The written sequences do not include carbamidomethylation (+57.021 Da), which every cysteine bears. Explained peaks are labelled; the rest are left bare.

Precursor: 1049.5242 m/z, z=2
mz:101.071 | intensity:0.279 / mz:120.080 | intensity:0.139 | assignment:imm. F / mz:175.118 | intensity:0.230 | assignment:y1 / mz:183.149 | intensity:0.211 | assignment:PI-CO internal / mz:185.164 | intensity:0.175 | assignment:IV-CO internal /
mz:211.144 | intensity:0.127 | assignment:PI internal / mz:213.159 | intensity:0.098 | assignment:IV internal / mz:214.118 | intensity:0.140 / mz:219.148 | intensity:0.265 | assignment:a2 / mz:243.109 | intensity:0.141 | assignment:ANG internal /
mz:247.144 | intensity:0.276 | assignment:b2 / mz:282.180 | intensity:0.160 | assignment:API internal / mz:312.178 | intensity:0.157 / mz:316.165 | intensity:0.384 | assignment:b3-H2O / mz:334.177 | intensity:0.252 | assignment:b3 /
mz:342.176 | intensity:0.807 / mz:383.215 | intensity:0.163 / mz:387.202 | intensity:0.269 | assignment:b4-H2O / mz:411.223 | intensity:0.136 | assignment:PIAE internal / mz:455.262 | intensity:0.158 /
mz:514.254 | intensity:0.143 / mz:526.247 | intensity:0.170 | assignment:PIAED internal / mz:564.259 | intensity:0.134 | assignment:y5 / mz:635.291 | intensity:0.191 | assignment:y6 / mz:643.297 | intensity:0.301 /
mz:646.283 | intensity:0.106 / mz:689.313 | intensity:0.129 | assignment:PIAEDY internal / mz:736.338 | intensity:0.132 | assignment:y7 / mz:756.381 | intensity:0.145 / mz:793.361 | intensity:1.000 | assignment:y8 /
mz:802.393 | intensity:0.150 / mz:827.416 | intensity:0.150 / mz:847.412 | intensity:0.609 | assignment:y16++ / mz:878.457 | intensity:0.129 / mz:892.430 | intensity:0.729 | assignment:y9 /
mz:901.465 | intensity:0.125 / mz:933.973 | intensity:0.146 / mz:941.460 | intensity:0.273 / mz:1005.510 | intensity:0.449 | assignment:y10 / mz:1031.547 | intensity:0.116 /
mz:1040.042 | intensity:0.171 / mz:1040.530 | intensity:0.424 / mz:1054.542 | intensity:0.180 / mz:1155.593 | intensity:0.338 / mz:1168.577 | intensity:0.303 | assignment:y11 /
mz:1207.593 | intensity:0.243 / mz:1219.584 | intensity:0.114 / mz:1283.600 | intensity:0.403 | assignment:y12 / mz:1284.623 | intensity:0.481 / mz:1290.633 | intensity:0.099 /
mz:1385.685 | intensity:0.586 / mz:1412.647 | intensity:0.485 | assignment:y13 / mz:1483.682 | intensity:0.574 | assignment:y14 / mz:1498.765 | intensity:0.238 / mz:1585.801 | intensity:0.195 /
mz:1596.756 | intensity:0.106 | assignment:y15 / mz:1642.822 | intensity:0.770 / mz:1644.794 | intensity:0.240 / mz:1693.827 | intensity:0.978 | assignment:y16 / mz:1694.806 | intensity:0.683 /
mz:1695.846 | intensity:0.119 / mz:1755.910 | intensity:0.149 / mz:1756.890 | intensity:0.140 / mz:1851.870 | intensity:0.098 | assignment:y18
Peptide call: VFSAPIAEDYIVGTANGMSR
Confidence: fairly high
Elemental formula: C92H144N24O30S
Monoisotopic mass: 2097.0201 Da
Precursor error: +6.6 ppm
Explained intensity: 52%
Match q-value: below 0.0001
Precursor neutral mass: 2097.034 Da
Residues whose order the peaks leave open: V1-F2, N16-S19
Probably co-isolated: VNQIGSLTETLNAIEMAHR/2 at m/z 1049.04, with b2 214.118, y2 312.178, b3 342.176, y3 383.215, b4 455.262, y4 514.254, y5 643.297, y6 756.381, y7 827.416, y8 941.460, y9 1054.542, y10 1155.593, y12 1385.685, y13 1498.765, y14 1585.801, y15 1642.822, y16 1755.910

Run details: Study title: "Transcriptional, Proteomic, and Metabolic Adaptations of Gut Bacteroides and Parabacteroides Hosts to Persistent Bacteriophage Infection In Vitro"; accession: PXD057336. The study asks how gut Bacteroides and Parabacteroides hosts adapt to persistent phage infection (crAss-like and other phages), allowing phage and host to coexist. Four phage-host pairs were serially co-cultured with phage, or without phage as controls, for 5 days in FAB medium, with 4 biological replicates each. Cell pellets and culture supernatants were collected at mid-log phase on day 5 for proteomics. The digesting enzyme was trypsin. Recorded with HCD fragmentation (instrument: Orbitrap Exploris 480).